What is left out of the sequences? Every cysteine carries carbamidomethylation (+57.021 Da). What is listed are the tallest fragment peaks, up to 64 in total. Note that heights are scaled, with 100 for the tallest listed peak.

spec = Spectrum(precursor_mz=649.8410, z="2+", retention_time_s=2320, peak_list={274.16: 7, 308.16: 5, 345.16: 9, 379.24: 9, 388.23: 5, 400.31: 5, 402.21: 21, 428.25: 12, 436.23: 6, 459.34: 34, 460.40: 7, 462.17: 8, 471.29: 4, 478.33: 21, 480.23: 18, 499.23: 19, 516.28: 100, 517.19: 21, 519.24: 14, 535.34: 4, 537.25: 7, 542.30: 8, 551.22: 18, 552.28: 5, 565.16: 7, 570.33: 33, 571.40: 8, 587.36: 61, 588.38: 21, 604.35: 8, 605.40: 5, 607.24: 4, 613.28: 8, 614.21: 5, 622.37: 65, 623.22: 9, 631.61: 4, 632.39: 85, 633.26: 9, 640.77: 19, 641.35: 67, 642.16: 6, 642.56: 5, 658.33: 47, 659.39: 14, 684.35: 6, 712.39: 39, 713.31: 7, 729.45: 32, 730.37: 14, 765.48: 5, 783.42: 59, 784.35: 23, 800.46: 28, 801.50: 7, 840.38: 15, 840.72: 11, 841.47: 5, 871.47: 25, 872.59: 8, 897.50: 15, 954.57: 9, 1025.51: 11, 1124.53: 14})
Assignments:
y6 516.28
y7 587.36
b10 783.42
y8 658.33
b9 712.39
y5 459.34
b7 570.33
y9 729.45
y10 800.46
y11 871.47
b10 13C 784.35
y6 13C 517.19
y4 402.21
y7 13C 588.38
parent-18^2 640.77
b6 499.23
b12 897.50
b11 840.38
b15 1124.53
y8 13C 659.39
y9 13C 730.37
b5 428.25
b14 1025.51
y3 345.16
b13 954.57
b7 13C 571.40
y11 13C 872.59
a8 613.28
a7 542.30
y10 13C 801.50
b9 13C 713.31
y2 274.16
y5 13C 460.40
y11^2 436.23
a9 684.35
a5 400.31
b10-18 765.48
a6 471.29
Likeliest peptide: VAAGEAAAAAGGGAVR
ID confidence: 99%
Molecular formula: C53H91N19O19
Matched intensity: 65%
Bonds covered: 11 of 15
Source protein: GAE domain-containing protein (AB1Y20_019875, A0AB34JS33)
Protein positions: 315-330
Measured neutral mass: 1297.667 Da

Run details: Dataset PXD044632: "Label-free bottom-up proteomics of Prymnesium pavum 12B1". This one is from Prymnesium parvum. The sample: strain: 12B1; material: lyophilized cell pellet; extract: tryptic peptides (urea/SDS lysate). Peptides were generated by digestion with trypsin. For these measurements the instrument was Orbitrap Fusion and fragmentation was done by CID. The fragment scans are low resolution (about ±0.5 m/z).